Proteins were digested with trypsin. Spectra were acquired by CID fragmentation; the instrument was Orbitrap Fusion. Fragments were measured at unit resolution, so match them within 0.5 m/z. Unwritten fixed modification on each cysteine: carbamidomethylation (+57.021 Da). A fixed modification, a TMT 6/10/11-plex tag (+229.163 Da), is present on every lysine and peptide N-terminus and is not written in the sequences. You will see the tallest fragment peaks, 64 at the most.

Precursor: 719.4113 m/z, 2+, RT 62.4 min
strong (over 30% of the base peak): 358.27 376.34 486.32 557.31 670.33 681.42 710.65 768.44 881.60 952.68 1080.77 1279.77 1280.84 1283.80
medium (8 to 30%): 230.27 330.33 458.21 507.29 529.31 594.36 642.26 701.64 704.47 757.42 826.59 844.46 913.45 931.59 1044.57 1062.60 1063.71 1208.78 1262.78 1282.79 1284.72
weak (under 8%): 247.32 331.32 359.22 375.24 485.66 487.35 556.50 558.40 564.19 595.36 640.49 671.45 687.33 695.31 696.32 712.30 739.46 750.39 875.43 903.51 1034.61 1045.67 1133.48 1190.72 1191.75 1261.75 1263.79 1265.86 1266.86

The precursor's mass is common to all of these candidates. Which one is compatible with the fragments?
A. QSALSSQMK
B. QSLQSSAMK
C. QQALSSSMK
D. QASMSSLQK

C
Matched b and y ions stand at 6 for A, 7 for B, 16 for C and 5 for D.

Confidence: 99%
Labelled peaks:
330.33  a1
358.27  b1
376.34  y1
458.21  a2
486.32  b2
487.35  b2 iso1
507.29  y2
529.31  a3
557.31  b3
558.40  b3 iso1
594.36  y3
595.36  y3 iso1
670.33  b4
671.45  b4 iso1
681.42  y4
710.65  parent-18^2+
739.46  b5-18
750.39  y5-18
757.42  b5
768.44  y5
826.59  b6-18
844.46  b6
881.60  y6
903.51  a7
913.45  b7-18
931.59  b7
952.68  y7
1034.61  a8
1044.57  b8-18
1062.60  b8
1080.77  y8